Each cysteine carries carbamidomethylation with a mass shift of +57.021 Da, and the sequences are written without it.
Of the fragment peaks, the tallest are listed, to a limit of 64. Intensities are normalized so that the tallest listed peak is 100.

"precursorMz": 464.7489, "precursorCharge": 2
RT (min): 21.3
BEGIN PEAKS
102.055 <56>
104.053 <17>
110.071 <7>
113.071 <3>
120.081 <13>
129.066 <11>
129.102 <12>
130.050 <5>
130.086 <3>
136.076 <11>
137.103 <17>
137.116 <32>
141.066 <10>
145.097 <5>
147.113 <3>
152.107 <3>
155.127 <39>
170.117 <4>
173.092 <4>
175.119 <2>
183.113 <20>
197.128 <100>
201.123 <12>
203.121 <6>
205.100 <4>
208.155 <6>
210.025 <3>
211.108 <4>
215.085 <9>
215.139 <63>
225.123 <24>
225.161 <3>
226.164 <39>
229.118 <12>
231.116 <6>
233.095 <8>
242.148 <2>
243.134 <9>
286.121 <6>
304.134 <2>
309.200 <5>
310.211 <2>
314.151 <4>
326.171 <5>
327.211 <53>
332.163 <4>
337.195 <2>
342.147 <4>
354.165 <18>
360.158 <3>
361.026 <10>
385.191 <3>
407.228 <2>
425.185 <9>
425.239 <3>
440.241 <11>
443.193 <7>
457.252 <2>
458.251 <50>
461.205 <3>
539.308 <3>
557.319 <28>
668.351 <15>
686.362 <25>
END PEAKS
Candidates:
  ELEVMTAK(+8) - very high, 99%
PTMs: a heavy SILAC label on K8
Chemical formula: C33[13C]6H69N7[15N]2O14S
Intensity explained: 68%
Backbone bonds with an ion: 6 of 7
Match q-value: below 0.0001
From protein: Nuclear mitotic apparatus protein 1 (NUMA1, Q14980)
Residues: 1504-1511
Organism: Homo sapiens
Observed mass: 927.483 Da
Residues whose order the peaks leave open: E1-L2
Matched peaks:
102.055  a1
104.053  imm. M
137.116  y1-18
145.097  internal TA-28
155.127  y1
173.092  internal TA
201.123  internal EV-28
203.121  internal VM-28
205.100  internal MT-28
208.155  y2-18
211.108  internal EV-18
215.085  internal MT-18
215.139  a2
225.123  b2-18
226.164  y2
229.118  internal EV
231.116  internal VM
233.095  internal MT
243.134  b2
286.121  internal MTA-18
304.134  internal MTA
309.200  y3-18
314.151  internal VMT-18
327.211  y3
332.163  internal VMT
342.147  internal EVM-18
354.165  b3-18
360.158  internal EVM
440.241  y4-18
458.251  y4
461.205  internal EVMT
539.308  y5-18
557.319  y5
668.351  y6-18
686.362  y6

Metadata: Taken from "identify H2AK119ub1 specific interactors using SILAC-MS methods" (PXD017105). The sample comes from Homo sapiens. Sample conditions: strain: HEK293T; material: nuclear extract pull-down; extract: mononucleosome pull-down, in-gel digest; bait: H2AK119ub1 mononucleosome and unmodified H2A mononucleosome mixed. Protein digestion was performed with trypsin. Precursors were fragmented using HCD; instrument: Q Exactive.